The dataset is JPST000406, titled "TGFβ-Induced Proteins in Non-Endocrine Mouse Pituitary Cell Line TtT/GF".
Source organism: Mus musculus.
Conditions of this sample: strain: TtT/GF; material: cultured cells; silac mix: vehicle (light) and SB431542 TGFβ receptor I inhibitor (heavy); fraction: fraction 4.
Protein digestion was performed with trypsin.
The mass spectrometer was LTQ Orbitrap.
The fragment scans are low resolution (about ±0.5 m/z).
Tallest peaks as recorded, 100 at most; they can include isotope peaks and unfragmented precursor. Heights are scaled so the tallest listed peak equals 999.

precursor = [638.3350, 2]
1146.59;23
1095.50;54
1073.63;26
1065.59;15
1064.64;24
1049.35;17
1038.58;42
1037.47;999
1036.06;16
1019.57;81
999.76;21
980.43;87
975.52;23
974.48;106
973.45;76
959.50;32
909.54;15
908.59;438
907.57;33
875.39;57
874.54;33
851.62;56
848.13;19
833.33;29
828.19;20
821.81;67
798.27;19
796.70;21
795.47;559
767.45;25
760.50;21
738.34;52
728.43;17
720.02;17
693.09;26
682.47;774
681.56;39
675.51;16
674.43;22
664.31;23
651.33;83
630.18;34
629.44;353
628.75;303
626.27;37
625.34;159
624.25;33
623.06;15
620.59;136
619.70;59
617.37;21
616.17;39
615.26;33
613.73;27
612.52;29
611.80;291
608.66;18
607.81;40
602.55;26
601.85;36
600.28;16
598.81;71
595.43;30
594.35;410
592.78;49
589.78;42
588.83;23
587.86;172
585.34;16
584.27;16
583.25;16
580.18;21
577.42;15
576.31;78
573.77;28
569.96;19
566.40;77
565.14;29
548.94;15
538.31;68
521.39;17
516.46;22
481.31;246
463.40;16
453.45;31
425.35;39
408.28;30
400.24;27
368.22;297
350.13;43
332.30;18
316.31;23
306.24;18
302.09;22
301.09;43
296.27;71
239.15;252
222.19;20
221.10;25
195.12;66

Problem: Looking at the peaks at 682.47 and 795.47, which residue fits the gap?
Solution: The gap amounts to 113.00; the matching residue is leucine or isoleucine (L/I) at residue mass 113.08.

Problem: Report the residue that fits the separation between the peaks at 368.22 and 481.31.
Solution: The observed gap, 113.09, agrees with the residue mass of leucine or isoleucine (L/I), 113.08.

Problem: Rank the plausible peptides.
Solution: THEILGSLEDR(+6)
Estimated probability: 0.99

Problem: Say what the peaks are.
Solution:
* 296.27 = y2 +DR(+6)
* 425.35 = y3 +E
* 538.31 = y4 +L
* 625.34 = y5 +S
* 682.47 = y6 +G
* 795.47 = y7 +L
* 908.59 = y8 +I
* 1037.47 = y9 +E
* 587.86 = y10^2 +H
* 239.15 = b2 +TH
* 368.22 = b3 +E
* 481.31 = b4 +I
* 594.35 = b5 +L
* 651.33 = b6 +G
* 738.34 = b7 +S
* 851.62 = b8 +L
* 980.43 = b9 +E
* 1095.50 = b10 +D
* 408.28 = y3-NH3
* 664.31 = y6-H2O
* 1019.57 = y9-H2O
* 221.10 = b2-H2O
* 350.13 = b3-H2O
* 576.31 = b5-H2O
* 566.40 = a5
* 629.44 = precursor-H2O^2
* 577.42 = b5-H2O isotope
* 595.43 = b5 isotope
* 626.27 = y5 isotope
* 909.54 = y8 isotope
* 1038.58 = y9 isotope

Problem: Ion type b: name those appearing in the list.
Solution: b2, b3, b4, b5, b6, b7, b8, b9 and b10.

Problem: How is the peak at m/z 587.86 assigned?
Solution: The ion at m/z 587.86 is y10^2, corresponding to the last 10 residues (HEILGSLEDR), charge 2+.

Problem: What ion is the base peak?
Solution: It is y9 at m/z 1037.47: the last 9 residues (EILGSLEDR), charge 1+.